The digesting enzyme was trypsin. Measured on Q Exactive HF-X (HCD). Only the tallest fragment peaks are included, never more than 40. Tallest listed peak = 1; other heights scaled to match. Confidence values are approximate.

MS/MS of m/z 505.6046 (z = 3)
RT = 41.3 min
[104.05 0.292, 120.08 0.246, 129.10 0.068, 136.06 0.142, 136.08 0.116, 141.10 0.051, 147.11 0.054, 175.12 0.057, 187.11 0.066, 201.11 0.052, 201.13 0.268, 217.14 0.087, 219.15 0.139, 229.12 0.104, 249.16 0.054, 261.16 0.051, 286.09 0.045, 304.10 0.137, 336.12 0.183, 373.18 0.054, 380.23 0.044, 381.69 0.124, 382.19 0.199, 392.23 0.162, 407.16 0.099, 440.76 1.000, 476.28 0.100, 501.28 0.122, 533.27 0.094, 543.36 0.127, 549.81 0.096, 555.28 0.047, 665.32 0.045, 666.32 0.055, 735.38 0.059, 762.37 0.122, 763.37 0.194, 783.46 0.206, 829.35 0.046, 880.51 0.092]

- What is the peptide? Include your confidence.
  GDMIFAPPGKPTQR (very strong, 99%)

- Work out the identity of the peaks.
  440.76: y8++, 104.05: Imm-M, 120.08: Imm-F, 783.46: y7, 392.23: y7++, 304.10: b3, 501.28: y4, 476.28: y9++, 549.81: y10++, 880.51: y8, 175.12: y1, 261.16: int(IF), 286.09: b3-H2O, 380.23: int(PPGK)

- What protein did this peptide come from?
  Cell division protein FtsK (KII88_07375, A0AB35G0E8, Leuconostoc gelidum), residues 660 to 673 (shared; other genes: 2).

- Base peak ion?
  m/z 440.76 represents y8++, namely the last 8 residues (PPGKPTQR), charge 2+.